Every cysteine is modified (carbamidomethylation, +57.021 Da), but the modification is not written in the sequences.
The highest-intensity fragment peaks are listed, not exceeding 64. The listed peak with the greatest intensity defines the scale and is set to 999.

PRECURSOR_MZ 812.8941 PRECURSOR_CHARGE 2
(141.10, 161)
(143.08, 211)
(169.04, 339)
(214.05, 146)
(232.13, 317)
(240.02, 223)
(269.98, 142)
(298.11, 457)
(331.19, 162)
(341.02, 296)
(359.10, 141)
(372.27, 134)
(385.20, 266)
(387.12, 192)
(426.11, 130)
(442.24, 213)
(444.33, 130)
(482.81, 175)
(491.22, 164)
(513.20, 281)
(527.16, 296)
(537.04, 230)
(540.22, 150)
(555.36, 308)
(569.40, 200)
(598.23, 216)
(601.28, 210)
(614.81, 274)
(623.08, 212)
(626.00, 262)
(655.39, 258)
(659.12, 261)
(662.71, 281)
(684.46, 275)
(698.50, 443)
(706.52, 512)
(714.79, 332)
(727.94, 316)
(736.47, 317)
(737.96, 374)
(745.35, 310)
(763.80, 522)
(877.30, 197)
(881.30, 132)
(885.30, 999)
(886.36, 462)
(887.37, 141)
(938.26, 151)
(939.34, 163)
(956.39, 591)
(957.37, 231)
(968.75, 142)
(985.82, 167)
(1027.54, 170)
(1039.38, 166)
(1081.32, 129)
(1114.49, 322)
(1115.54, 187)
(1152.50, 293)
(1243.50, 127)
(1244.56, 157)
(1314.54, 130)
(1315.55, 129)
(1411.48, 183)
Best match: AAAPAESAAPAAGEEPSK (99%)
Modified residues: none
Molecular formula: C68H109N19O27
Calculated monoisotopic mass: 1623.7740 Da
Backbone bonds with an ion: 9 of 17
Organism: Homo sapiens
Observed mass: 1623.774 Da
Order taken from the database: P10-E15, P16-K18
Peak assignments: y9 885.30; y10 956.39; y15++ 706.52; y9 isotope 886.36; y12 1114.49; y10 isotope 957.37; b7 598.23; y4-H2O 442.24; b2 143.08; y12 isotope 1115.54; y15 1411.48; y11 1027.54; y10-NH3 939.34; y3 331.19; b3 214.05; y14 1314.54; y14 isotope 1315.55; y13 1243.50

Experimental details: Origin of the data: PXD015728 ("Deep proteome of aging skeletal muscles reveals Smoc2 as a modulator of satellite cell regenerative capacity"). Source organism: Homo sapiens. Proteins were cut into peptides with trypsin. Spectrometer: Orbitrap Fusion Lumos. Fragment m/z values are accurate only to about 0.5.